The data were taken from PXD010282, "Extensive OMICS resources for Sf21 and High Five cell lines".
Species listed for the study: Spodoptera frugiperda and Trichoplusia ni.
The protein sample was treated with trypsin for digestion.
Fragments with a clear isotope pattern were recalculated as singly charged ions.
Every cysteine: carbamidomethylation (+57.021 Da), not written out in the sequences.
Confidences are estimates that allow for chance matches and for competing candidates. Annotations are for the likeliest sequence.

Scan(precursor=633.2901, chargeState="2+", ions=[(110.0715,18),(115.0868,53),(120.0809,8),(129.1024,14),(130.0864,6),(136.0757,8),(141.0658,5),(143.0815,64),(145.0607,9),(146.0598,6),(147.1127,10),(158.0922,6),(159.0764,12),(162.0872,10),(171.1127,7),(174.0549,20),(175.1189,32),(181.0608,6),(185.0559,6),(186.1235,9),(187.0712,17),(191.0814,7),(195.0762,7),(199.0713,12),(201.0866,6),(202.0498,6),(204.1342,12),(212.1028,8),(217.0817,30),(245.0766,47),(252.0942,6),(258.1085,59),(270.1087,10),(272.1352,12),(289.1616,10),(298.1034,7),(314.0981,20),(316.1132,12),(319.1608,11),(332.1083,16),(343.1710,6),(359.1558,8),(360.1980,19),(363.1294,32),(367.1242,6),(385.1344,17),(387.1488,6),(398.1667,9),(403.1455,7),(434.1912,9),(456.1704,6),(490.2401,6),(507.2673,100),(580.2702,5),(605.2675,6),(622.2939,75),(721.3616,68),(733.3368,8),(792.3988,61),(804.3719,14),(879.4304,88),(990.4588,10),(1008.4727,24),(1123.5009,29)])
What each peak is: 175.1189: y1, 289.1616: y2, 360.1980: y3, 507.2673: y4, 622.2939: y5, 721.3616: y6, 792.3988: y7, 879.4304: y8, 1008.4727: y9, 1123.5009: y10, 143.0815: b2, 258.1085: b3, 387.1488: b4, 158.0922: y1-NH3, 272.1352: y2-NH3, 343.1710: y3-NH3, 490.2401: y4-NH3, 605.2675: y5-NH3, 990.4588: y9-H2O, 456.1704: b5-H2O, 115.0868: a2, 359.1558: a4, 141.0658: internal-SA-H2O, 159.0764: internal-SA, 171.1127: internal-AV, 187.0712: internal-AD, 199.0713: internal-ES-H2O, 217.0817: internal-ES, 245.0766: internal-DE, 298.1034: internal-ADE-H2O, 314.0981: internal-DES-H2O, 316.1132: internal-ADE, 332.1083: internal-DES, 403.1455: internal-ADES, 120.0809: immonium F
Likeliest peptide: AADESAVDFANR (firm, 99%)
Mods: none | Chemical formula: C52H80N16O21 | Precursor mass error: -2.2 ppm | Backbone bonds with an ion: 10 of 11